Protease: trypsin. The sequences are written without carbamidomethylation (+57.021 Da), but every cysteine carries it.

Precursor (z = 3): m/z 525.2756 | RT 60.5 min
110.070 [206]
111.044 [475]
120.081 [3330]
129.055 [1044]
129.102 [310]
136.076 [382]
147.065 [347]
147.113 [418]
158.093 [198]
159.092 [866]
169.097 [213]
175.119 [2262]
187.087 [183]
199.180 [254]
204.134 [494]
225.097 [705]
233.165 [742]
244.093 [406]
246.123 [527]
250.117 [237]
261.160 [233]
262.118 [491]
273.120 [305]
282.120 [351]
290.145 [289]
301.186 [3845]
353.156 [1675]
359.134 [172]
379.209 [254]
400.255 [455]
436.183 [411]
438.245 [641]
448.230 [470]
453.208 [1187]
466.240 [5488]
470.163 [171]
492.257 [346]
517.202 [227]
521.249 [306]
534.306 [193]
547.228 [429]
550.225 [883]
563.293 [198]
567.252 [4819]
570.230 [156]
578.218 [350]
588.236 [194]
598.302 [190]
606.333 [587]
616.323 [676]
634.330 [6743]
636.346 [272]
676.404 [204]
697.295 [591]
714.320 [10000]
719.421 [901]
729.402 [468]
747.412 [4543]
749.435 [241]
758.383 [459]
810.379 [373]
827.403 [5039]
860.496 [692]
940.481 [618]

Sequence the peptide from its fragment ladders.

Converting the precursor at m/z 525.2756 (3+) to neutral mass gives 1572.805 Da.

y series, reading in from the C-terminus, initial value water plus a proton (19.018):
y1 175.119: +156.101 = R
y2 290.145: +115.026 = D
y3 453.208: +163.063 = Y
y4 567.252: +114.044 = N
y5 714.320: +147.068 = F
y6 827.403: +113.083 = L/I
y7 940.481: +113.078 = L/I
Subtracting the last y ion from MH+: 633.33 = residues not identified by this step

Take a proton (1.007) as the start and read the b series from the N-terminus:
b2 225.097: +224.090 = a gap, perhaps H + S
b3 282.120: +57.023 = G
b4 353.156: +71.036 = A
b5 466.240: +113.084 = L/I
b6 563.293: +97.053 = P
b7 634.330: +71.037 = A
b8 747.412: +113.082 = L/I
b9 860.496: +113.084 = L/I

Combined: <224.090>GALPALLFNYDR. These steps give only the mass of each gap. L = Leu or Ile.

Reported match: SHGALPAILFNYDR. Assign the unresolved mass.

SH accounts for the 224.090 gap (calc. 224.091).
Calculated mass 1572.805 Da; observed 1572.805 Da.

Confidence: 99%
Fragment assignments:
* 110.07 = imm(H)
* 120.08 = imm(F)
* 136.08 = imm(Y)
* 158.09 = y1-17
* 169.10 = PA internal
* 175.12 = y1
* 225.10 = b2
* 233.17 = LF-28 internal
* 261.16 = LF internal
* 262.12 = FN internal
* 273.12 = y2-17
* 282.12 = b3
* 290.15 = y2
* 353.16 = b4
* 379.21 = HGAL internal
* 436.18 = y3-17
* 438.25 = a5
* 448.23 = b5-18
* 453.21 = y3
* 466.24 = b5
* 550.23 = y4-17
* 563.29 = b6
* 567.25 = y4
* 606.33 = a7
* 616.32 = b7-18
* 634.33 = b7
* 697.30 = y5-17
* 714.32 = y5
* 719.42 = a8
* 729.40 = b8-18
* 747.41 = b8
* 810.38 = y6-17
* 827.40 = y6
* 860.50 = b9
* 940.48 = y7
Looks chimeric with: SWQDAVQDGWVPGK [z=3] - y1 147.11, y2 204.13, y3 301.19, y4 400.26, b4 517.20, b5 588.24, y7 758.38